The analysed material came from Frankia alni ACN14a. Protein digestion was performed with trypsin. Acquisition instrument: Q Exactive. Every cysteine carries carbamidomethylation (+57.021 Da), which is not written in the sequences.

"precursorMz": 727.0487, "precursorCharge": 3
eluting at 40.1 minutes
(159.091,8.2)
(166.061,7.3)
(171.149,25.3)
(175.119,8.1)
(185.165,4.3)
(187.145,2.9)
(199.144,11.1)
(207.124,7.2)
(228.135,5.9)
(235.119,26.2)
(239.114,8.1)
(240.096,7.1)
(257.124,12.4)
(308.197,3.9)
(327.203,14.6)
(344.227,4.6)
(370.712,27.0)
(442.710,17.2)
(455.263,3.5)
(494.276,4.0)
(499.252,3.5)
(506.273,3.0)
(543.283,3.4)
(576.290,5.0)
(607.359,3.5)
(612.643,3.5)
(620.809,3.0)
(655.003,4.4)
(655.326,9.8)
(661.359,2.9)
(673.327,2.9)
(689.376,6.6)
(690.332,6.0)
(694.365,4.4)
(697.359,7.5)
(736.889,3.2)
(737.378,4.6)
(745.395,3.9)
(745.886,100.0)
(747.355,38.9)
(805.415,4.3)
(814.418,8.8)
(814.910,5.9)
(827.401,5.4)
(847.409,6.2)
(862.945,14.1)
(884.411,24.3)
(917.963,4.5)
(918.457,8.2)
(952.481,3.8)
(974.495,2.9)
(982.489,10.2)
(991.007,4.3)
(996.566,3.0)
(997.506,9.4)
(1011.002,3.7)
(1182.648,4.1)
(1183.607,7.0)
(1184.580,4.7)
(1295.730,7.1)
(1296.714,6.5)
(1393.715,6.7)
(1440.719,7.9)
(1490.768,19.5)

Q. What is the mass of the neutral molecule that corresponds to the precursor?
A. Taking the proton mass 1.00728 off the m/z and then multiplying by 3 gives 2178.124 Da.

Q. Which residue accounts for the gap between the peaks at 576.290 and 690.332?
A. Gap of 114.042 observed, consistent with residue mass 114.043 for asparagine (N).

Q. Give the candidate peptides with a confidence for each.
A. VVQQPHPPLWLHGNSAWGR (99%)

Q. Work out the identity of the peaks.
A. y13++ (745.89), y7 (747.36), internal-PH (235.12), a2 (171.15), y8 (884.41), y13 (1490.77), y8++ (442.71), b3 (327.20), y15++ (862.95), internal-QQ (257.12), b2 (199.14), y17-NH3++ (982.49), y9 (997.51), y14++ (814.42), y16-NH3++ (918.46), Imm-W (159.09), y1 (175.12), y12++ (697.36), internal-PH-CO (207.12), b11 (1295.73), y12 (1393.72), b6 (689.38), y6 (690.33), internal-VQ (228.14), y5 (576.29), y13-NH3++ (737.38), y16-H2O++ (917.96), y14-H2O++ (805.42), y17++ (991.01), b10 (1182.65), internal-PPLW (494.28), internal-PPL (308.20), y9++ (499.25), b4 (455.26), internal-PPLWL (607.36), b13-NH3++ (736.89), b9 (996.57), b17++ (974.50)

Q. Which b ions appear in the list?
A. b2, b3, b4, b6, b9, b10, b11 and b17.

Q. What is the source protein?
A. Dehydrogenase (FRAAL3793, Q0RJ76), residues 169 to 187.